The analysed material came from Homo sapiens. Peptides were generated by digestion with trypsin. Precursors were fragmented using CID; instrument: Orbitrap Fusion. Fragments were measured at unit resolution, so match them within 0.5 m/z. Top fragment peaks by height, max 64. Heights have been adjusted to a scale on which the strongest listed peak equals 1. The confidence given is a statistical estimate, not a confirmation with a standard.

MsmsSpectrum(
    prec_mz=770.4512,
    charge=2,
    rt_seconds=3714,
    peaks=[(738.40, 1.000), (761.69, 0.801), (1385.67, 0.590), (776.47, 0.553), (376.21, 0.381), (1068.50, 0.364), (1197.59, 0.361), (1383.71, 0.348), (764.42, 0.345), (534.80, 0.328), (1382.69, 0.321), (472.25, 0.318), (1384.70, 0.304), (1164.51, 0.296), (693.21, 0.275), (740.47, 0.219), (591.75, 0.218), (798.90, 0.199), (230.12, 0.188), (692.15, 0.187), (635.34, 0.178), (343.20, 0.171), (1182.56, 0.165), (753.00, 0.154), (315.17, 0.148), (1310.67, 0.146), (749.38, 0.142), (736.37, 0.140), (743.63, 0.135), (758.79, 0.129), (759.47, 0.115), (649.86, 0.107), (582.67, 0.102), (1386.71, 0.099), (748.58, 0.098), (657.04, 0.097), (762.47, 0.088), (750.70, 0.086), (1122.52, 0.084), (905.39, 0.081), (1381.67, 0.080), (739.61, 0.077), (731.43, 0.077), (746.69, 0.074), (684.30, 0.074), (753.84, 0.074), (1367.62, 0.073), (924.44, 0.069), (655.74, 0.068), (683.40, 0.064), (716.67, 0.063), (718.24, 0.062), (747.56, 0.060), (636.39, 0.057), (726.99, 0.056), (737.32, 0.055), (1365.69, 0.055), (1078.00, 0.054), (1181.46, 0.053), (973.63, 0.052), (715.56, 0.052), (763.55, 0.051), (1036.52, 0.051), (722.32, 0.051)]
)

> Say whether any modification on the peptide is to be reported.
Yes, this peptide carries a TMT 6/10/11-plex tag on the N-terminus and a TMT 6/10/11-plex tag on K8.

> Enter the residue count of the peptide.
8 residues in total.

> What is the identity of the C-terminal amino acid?
The residue is lysine (K).

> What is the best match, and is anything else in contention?
1) (+229.16)-IEYEPFRK(+229.16) (secure, 99%)

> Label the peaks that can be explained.
376.21 = y1; 776.47 = y4; 905.39 = y5; 1068.50 = y6; 534.80 = y6^2+; 1197.59 = y7; 343.20 = b1; 472.25 = b2; 635.34 = b3; 764.42 = b4; 1164.51 = b7; 759.47 = y4-NH3; 315.17 = a1; 736.37 = a4; 761.69 = precursor-H2O^2+; 636.39 = b3 isotope

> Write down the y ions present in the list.
y1, y4, y5, y6 and y7.

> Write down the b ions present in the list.
b1, b2, b3, b4 and b7.

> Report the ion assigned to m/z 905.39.
mz=905.39; ion=y5; description=the last 5 residues (EPFRK), charge 1+